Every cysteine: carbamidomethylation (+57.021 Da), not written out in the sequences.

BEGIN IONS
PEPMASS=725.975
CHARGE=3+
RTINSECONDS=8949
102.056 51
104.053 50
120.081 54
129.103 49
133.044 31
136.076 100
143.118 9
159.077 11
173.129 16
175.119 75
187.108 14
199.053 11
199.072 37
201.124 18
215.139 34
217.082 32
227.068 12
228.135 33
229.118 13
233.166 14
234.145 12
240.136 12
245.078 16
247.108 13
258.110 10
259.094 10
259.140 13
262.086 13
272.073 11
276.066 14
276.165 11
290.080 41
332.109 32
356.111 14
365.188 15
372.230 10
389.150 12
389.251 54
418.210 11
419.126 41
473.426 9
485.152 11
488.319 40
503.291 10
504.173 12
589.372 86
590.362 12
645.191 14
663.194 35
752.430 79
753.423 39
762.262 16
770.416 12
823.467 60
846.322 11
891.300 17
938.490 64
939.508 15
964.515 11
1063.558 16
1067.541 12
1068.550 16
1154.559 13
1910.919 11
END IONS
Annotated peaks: imm E = 102.056 | imm M = 104.053 | a1 = 133.044 | imm Y = 136.076 | internal TV-CO = 173.129 | y1 = 175.119 | internal SE-H2O = 199.072 | internal TV = 201.124 | internal LT = 215.139 | internal SE = 217.082 | internal ED-H2O = 227.068 | internal VE = 229.118 | internal ED = 245.078 | internal EE = 259.094 | y2-NH3 = 259.140 | a2 = 262.086 | b2-H2O = 272.073 | y2 = 276.165 | b2 = 290.080 | internal SED = 332.109 | y3-NH3 = 372.230 | y3 = 389.251 | b3 = 419.126 | y4 = 488.319 | y5 = 589.372 | b5-H2O = 645.191 | b5 = 663.194 | y6 = 752.430 | b6 = 762.262 | y7 = 823.467 | b7 = 891.300 | y8 = 938.490 | y9 = 1067.541 | y10 = 1154.559
Candidate: CEEEDVEMSEDAYTVLTR (very high)
Modified residues: only the fixed ones; Formula: C88H138N22O38S2; Calculated mass: 2174.8984 Da; Explained intensity: 70%; Cleavages seen: 15 of 17; Source protein: RuvB-like 2 (RUVBL2, Q9Y230); Location: 375-392; Species: Homo sapiens; Observed mass: 2174.903 Da; Stretches of unproven order: C1-E2, E4-D5

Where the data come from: Sample from Homo sapiens. Protease for the digest: trypsin. Which fragmentation method? HCD.